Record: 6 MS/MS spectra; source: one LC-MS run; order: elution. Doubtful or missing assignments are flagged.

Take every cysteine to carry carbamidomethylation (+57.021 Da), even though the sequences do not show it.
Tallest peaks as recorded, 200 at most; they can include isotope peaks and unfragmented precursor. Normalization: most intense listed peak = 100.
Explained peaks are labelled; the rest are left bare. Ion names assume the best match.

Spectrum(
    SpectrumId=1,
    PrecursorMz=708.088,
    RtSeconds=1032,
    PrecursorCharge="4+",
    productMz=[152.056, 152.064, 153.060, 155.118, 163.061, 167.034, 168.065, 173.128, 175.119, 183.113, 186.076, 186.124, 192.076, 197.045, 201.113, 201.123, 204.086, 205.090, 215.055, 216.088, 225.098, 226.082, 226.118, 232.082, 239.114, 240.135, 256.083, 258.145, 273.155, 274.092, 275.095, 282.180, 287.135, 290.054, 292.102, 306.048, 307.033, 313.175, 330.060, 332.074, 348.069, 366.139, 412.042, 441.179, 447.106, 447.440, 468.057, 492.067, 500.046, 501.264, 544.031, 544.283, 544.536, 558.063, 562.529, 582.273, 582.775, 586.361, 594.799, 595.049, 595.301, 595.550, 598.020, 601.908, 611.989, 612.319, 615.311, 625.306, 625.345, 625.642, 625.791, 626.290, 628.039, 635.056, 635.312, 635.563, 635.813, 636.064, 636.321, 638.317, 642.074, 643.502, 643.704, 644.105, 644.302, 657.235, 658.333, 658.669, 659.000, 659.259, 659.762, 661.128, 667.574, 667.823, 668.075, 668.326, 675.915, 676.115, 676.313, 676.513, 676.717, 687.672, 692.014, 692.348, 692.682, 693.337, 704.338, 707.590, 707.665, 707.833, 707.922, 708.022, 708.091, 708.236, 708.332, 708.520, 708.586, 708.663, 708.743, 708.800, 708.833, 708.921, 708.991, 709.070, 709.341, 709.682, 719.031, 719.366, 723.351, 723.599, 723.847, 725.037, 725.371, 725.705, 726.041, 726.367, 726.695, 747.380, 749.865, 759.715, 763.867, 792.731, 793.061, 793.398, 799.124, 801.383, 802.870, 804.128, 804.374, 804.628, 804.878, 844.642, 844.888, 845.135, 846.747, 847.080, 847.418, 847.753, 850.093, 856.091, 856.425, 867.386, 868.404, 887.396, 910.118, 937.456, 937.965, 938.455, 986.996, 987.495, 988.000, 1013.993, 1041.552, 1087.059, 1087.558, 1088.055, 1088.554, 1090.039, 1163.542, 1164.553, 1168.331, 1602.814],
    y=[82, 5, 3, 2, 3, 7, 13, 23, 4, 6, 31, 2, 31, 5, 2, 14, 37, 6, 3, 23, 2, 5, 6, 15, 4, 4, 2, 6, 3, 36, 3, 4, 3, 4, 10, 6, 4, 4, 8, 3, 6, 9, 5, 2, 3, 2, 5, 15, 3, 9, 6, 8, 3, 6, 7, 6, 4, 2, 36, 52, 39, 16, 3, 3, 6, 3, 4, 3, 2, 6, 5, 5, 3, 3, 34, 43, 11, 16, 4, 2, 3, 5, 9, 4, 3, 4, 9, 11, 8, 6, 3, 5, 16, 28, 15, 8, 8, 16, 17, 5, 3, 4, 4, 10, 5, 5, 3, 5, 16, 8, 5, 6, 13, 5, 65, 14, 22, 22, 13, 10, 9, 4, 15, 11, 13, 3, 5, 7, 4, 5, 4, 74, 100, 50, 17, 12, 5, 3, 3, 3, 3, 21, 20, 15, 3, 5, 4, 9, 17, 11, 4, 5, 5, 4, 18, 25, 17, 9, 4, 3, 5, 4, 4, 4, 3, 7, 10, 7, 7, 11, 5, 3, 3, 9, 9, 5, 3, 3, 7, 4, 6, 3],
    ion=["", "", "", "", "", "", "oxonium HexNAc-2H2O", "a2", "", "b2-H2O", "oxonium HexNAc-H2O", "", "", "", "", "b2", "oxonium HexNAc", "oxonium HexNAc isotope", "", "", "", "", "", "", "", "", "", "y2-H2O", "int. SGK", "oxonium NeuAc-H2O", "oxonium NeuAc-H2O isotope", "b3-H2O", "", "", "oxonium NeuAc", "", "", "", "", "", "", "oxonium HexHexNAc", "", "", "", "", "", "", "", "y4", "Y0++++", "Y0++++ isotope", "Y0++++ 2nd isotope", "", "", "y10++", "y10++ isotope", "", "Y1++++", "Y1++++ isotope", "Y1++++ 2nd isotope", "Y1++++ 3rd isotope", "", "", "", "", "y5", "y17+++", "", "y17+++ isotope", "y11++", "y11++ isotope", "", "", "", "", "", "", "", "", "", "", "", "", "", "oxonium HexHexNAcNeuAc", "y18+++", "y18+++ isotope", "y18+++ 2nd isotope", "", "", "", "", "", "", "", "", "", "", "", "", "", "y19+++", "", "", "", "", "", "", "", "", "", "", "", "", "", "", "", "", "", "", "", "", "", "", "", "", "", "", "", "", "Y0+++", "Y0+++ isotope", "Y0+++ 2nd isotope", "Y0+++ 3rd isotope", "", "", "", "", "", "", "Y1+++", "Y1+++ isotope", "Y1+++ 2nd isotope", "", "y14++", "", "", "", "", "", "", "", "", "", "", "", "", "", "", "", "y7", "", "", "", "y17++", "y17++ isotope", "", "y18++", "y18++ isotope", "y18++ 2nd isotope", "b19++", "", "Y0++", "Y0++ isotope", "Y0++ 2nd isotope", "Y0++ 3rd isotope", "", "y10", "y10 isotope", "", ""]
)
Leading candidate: VTVSGKITHSPQAHDNPQEK, carrying O-linked sugar of composition HexNAc1Hex1NeuAc1 (+656.228 Da) at an undetermined site
Assignment confidence: strong, 90%

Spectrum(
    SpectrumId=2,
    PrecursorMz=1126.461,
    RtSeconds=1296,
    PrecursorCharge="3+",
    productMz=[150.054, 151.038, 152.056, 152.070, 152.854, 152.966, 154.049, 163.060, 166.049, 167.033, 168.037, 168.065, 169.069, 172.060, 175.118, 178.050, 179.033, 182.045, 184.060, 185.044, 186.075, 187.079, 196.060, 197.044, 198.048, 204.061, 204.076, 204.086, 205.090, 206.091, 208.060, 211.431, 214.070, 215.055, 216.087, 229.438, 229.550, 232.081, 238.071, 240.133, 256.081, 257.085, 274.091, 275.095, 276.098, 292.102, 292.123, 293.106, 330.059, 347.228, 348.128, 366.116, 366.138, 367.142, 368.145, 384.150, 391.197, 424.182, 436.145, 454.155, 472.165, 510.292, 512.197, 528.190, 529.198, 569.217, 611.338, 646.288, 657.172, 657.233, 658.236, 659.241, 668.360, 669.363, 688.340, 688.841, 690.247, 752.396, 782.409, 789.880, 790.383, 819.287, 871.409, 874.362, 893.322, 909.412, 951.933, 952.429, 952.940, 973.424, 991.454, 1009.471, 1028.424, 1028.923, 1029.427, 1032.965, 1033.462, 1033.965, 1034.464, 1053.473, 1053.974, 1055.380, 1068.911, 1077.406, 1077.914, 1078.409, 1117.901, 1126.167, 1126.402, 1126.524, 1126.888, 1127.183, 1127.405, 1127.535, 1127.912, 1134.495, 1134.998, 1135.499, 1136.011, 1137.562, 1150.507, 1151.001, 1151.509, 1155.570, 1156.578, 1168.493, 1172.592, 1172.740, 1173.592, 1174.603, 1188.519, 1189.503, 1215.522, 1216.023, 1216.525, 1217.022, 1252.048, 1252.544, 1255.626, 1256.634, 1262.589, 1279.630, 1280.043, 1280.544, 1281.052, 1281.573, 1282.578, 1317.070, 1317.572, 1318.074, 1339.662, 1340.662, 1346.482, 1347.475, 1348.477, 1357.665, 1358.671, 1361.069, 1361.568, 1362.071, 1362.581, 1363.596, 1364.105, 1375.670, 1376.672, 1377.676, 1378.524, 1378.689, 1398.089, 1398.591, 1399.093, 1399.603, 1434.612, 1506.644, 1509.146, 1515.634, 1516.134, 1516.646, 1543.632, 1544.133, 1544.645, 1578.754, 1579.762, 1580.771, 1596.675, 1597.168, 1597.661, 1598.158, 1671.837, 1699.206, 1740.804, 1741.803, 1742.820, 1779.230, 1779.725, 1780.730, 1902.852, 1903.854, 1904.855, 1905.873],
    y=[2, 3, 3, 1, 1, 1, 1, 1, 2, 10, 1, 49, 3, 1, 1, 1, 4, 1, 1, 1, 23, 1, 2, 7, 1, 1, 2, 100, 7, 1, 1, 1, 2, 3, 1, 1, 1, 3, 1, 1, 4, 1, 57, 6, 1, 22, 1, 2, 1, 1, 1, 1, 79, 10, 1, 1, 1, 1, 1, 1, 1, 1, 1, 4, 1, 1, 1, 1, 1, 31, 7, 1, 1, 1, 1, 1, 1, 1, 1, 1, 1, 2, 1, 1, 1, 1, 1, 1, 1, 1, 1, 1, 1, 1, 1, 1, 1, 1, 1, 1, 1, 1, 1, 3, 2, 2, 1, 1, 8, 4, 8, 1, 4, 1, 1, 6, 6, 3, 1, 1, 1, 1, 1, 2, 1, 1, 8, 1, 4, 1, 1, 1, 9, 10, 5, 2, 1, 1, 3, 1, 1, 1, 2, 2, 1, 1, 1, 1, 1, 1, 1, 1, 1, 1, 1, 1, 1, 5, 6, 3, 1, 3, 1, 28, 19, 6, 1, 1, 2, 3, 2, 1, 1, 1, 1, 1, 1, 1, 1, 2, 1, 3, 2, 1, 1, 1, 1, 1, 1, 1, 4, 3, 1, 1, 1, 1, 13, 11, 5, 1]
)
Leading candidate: not identified

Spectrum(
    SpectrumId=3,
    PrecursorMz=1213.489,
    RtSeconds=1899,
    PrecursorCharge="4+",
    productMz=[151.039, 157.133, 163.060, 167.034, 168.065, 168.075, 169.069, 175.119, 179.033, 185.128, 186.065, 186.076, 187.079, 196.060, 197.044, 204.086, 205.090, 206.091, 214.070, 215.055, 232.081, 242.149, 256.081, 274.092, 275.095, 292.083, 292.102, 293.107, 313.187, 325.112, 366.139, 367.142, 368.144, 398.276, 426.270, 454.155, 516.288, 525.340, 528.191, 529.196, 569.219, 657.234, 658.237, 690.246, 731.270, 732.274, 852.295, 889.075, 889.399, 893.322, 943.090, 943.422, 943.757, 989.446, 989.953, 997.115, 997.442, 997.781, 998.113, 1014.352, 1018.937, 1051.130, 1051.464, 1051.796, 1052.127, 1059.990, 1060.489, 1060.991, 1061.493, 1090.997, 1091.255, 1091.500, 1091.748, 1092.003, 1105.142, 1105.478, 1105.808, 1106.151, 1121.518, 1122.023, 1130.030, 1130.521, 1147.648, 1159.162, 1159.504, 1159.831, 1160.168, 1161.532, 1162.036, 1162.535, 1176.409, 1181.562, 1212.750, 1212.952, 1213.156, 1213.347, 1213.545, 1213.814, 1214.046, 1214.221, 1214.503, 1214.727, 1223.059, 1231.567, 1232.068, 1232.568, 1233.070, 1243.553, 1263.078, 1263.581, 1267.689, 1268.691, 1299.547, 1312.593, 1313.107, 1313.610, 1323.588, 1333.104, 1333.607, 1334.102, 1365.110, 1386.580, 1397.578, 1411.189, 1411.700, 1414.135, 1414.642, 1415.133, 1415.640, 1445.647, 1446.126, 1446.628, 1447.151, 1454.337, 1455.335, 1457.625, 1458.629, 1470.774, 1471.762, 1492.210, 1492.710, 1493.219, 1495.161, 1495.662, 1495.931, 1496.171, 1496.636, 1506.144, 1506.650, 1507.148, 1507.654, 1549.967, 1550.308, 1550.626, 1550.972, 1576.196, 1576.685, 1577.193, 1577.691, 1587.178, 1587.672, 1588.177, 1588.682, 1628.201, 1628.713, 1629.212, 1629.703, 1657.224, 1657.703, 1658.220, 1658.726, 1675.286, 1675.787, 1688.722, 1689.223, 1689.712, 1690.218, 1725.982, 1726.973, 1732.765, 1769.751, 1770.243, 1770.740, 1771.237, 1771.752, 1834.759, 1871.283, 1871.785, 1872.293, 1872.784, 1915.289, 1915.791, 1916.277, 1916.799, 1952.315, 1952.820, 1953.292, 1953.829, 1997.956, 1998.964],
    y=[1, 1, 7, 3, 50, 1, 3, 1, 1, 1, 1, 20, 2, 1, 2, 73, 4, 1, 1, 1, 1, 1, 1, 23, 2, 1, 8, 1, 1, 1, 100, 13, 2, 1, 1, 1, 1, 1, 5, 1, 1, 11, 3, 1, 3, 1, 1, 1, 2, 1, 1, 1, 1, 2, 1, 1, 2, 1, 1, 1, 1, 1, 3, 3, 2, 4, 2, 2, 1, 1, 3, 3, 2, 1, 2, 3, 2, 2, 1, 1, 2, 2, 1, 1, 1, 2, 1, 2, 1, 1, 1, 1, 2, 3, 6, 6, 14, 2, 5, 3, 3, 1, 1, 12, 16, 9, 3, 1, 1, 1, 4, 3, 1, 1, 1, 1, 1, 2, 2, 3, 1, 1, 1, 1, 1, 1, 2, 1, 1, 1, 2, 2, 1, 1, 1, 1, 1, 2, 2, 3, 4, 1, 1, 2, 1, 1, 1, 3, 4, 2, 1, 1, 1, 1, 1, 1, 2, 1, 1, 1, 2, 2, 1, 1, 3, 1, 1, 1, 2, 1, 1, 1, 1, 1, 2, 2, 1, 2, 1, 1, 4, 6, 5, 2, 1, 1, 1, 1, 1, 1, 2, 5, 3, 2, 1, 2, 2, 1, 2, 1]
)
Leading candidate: unidentified

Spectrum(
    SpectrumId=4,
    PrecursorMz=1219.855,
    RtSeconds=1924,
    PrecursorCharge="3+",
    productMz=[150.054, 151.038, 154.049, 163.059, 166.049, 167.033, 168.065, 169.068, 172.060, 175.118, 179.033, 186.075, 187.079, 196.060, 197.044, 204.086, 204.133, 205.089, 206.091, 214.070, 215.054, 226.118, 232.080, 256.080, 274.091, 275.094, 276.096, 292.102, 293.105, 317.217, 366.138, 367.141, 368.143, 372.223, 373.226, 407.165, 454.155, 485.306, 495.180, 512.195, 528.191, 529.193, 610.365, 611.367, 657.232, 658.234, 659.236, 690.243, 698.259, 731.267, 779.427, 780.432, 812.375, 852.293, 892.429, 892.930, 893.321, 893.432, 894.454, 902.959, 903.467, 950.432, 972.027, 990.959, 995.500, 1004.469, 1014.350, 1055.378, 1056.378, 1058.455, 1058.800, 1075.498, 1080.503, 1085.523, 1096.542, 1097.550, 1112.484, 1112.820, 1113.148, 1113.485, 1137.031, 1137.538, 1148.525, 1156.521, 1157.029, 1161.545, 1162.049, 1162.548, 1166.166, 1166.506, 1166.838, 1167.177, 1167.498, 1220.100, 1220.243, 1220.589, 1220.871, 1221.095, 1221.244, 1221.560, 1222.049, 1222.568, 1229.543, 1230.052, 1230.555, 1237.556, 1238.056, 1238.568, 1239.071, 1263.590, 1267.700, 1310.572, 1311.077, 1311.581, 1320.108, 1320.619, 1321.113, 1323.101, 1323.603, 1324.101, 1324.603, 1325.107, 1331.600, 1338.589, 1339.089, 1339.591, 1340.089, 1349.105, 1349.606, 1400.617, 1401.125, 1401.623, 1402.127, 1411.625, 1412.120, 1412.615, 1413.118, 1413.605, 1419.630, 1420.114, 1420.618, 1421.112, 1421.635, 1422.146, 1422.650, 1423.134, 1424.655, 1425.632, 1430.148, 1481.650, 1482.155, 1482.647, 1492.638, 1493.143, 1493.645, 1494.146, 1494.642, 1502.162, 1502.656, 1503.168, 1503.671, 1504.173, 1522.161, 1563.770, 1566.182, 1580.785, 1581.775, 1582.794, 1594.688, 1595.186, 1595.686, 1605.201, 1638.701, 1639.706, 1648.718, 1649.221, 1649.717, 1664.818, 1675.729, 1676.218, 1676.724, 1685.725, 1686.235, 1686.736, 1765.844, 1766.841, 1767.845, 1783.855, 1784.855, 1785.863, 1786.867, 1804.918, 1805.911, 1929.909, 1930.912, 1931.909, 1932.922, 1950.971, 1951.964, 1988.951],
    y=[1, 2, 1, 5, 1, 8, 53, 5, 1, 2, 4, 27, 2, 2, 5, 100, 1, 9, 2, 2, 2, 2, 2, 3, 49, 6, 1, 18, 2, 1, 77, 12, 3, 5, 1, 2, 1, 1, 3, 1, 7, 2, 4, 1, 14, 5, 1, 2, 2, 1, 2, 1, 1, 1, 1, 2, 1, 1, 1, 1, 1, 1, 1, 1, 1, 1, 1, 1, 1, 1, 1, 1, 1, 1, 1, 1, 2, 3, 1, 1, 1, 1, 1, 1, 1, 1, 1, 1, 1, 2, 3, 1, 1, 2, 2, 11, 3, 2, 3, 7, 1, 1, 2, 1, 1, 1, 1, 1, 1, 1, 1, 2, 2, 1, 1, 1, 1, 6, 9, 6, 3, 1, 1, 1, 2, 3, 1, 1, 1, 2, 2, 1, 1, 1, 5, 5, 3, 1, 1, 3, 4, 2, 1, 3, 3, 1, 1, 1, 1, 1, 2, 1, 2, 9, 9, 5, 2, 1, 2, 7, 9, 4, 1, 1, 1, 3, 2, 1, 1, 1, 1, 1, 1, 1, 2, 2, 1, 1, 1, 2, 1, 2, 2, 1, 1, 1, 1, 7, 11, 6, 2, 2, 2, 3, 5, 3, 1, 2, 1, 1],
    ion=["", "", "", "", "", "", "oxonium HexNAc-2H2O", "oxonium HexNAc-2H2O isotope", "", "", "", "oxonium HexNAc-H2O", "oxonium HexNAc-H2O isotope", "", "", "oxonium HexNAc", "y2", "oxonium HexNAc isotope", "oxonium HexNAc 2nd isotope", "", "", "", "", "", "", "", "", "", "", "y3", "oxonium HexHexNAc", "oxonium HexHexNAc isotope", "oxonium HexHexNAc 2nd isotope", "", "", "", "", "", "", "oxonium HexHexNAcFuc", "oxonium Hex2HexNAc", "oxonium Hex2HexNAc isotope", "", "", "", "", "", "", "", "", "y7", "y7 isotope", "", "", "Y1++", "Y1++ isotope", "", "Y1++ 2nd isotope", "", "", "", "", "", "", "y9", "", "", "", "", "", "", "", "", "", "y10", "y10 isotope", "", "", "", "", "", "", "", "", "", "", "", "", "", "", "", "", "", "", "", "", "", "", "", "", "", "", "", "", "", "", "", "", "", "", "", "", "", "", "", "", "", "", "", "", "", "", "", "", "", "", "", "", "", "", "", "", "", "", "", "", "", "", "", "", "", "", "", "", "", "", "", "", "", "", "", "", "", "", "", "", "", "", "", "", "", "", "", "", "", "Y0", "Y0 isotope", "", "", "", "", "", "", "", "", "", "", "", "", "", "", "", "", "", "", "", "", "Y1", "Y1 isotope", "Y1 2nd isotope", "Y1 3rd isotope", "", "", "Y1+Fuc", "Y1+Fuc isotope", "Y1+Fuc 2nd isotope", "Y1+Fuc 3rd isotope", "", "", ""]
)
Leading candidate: EAGNITTDGYEILGK plus an N-glycan near 2077 Da; its composition is open
Assignment confidence: strong, 90%

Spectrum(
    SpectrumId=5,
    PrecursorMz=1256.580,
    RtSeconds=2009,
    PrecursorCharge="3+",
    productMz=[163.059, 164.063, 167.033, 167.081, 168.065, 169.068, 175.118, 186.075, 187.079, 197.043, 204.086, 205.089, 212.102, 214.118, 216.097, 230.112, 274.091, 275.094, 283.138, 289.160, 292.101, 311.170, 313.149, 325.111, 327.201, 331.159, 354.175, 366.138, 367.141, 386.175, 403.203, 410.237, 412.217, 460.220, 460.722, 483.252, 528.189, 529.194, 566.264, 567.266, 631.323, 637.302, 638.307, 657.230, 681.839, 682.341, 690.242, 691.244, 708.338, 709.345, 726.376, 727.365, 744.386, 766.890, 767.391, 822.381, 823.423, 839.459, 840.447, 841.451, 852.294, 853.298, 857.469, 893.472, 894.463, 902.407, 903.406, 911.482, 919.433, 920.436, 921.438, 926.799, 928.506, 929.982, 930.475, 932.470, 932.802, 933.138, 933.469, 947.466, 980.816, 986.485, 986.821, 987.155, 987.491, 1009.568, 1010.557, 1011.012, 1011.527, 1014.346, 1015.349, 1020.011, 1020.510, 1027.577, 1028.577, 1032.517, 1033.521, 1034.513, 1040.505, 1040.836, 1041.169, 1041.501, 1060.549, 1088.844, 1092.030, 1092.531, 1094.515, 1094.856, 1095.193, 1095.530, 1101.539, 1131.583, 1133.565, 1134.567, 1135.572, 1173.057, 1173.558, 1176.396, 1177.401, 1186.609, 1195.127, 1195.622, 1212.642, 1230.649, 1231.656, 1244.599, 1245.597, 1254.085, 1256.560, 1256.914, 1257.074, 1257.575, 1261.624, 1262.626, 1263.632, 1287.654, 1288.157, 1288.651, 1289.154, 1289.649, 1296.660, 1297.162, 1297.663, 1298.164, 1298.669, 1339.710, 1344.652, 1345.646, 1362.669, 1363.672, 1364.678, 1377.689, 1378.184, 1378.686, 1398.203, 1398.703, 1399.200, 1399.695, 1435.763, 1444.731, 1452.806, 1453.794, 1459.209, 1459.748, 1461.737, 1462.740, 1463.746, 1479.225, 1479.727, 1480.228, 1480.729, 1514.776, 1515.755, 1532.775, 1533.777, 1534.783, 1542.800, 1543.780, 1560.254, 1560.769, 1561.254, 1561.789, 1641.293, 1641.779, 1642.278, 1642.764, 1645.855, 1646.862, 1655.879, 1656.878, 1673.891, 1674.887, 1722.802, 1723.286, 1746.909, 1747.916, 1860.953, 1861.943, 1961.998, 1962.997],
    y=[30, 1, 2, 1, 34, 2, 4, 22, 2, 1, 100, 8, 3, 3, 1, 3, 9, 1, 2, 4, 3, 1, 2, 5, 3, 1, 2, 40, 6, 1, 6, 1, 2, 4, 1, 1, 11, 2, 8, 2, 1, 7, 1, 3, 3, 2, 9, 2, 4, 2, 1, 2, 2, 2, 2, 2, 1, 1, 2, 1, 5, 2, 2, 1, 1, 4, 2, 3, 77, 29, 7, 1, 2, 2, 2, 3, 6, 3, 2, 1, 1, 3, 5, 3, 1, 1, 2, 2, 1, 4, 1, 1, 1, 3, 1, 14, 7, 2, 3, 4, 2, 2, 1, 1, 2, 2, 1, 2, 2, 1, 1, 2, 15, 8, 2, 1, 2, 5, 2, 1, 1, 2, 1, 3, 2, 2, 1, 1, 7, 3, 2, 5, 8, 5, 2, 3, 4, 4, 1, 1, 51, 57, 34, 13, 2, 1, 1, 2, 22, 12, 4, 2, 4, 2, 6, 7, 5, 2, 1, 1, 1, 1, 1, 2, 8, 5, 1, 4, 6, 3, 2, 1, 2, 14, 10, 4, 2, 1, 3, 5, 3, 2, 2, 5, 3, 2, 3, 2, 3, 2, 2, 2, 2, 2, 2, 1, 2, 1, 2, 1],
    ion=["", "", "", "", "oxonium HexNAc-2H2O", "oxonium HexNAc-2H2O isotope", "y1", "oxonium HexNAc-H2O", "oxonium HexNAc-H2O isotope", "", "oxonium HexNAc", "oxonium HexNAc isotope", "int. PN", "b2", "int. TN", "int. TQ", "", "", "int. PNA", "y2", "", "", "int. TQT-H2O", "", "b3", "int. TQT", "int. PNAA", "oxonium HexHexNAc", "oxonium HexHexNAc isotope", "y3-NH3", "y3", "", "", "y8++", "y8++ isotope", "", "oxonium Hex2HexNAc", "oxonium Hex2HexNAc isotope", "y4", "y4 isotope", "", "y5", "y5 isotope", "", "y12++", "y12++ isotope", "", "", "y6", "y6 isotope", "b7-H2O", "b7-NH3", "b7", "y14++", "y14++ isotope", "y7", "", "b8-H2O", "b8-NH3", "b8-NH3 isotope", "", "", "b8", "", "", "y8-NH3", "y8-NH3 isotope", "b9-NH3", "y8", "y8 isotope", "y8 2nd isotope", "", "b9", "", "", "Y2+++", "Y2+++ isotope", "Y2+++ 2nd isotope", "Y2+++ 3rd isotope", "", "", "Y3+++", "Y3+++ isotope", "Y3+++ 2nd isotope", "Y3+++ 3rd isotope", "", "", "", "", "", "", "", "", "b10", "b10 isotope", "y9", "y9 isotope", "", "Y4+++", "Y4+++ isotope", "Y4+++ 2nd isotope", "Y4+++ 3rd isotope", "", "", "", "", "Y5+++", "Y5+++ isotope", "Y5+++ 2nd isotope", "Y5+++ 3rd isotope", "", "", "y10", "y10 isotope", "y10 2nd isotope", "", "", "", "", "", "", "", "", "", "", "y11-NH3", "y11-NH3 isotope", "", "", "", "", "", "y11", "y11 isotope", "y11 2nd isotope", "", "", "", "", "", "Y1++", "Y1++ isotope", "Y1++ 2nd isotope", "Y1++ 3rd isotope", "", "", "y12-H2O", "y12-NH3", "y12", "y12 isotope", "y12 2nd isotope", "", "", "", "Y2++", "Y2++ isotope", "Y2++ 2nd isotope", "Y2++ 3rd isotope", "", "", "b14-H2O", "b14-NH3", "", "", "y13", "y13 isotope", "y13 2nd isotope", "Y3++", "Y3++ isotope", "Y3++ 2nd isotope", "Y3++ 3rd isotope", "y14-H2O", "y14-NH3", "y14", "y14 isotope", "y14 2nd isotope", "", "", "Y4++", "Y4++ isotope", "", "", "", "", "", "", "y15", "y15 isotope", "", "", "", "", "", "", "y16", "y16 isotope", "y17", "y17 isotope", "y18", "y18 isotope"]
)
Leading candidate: VNLTTNTIAVTQTLPNAAYNNR with an N-glycan of about 1378 Da, composition not settled
Assignment confidence: strong, 90%

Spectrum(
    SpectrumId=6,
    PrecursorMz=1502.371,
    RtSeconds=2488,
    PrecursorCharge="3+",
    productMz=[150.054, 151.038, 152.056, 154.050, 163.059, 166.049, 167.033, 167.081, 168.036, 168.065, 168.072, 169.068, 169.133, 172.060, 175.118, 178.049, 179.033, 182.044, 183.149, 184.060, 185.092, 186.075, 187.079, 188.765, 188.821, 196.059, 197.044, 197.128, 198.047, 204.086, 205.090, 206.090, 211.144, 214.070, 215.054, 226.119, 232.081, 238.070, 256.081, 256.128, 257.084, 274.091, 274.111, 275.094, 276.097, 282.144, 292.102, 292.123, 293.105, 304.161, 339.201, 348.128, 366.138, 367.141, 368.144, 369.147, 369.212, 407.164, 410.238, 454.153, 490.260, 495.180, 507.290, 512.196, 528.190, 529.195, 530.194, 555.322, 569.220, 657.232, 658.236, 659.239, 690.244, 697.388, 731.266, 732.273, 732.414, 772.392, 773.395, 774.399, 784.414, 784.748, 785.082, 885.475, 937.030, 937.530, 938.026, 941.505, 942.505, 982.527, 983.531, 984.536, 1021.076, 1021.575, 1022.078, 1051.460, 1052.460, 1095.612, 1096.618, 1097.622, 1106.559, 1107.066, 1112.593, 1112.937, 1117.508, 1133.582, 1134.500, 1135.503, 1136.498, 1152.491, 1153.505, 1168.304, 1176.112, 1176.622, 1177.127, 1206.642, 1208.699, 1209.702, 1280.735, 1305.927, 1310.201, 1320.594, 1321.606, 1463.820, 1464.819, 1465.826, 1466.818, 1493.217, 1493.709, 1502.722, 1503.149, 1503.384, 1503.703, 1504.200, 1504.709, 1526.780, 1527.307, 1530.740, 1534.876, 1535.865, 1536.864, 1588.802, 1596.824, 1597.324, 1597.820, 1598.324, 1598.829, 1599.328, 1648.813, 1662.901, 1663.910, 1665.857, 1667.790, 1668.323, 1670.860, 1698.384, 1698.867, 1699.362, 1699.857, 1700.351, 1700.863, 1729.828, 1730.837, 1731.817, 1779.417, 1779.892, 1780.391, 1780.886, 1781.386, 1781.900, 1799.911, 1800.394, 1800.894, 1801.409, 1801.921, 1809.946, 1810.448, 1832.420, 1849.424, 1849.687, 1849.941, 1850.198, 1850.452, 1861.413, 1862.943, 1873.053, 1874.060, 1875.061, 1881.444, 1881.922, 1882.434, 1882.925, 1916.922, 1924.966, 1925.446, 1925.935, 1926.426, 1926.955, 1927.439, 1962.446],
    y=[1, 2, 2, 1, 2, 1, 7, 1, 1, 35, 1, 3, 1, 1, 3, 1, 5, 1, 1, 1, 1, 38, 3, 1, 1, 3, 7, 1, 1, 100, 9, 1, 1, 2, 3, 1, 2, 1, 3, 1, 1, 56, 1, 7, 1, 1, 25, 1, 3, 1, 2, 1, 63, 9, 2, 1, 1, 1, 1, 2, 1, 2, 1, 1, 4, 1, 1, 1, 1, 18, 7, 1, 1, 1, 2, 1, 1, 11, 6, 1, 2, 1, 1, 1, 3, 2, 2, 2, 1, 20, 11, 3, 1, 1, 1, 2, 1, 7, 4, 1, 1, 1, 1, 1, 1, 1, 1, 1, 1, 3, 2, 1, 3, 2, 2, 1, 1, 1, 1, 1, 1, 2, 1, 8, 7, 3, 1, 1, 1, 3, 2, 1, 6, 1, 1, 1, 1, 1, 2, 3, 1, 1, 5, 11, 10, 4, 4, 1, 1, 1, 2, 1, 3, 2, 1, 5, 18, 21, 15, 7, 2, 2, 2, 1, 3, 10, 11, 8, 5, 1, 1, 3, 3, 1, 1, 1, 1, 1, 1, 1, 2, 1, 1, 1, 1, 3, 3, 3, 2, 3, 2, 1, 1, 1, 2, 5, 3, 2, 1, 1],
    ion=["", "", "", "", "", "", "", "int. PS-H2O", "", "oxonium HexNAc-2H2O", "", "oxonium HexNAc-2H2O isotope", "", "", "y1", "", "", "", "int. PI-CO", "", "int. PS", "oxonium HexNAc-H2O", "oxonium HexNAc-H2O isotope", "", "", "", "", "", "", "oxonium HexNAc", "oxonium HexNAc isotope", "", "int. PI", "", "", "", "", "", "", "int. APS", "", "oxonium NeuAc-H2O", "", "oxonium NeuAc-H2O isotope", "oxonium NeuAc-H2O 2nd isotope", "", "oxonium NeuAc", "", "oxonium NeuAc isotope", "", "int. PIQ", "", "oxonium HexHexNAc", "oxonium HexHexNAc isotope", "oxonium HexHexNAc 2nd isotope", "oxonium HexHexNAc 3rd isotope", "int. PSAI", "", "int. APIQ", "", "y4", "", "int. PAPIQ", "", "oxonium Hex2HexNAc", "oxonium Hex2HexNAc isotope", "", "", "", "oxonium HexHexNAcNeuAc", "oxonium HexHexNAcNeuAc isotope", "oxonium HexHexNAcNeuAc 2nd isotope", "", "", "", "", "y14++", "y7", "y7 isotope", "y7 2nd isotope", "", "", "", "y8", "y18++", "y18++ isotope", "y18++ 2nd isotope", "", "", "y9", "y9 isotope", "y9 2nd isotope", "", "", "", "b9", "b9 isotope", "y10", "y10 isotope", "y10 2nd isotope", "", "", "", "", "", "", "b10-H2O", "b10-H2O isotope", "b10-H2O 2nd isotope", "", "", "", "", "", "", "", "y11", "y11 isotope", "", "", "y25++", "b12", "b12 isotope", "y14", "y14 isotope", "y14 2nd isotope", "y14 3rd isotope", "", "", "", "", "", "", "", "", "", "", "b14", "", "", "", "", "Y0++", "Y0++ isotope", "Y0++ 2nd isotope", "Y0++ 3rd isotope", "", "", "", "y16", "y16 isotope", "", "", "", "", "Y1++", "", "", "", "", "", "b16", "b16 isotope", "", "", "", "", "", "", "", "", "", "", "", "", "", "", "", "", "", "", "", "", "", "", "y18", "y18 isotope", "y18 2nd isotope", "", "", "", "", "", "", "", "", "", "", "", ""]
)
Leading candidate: IEETTM(ox)TTQTPAPIQAPSAILPLPGQSVER with O-linked sugar of composition HexNAc2Hex2NeuAc2 (+1312.455 Da); the site is not settled
Assignment confidence: strong, 90%

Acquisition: enzyme=trypsin. Ions fragmented via HCD.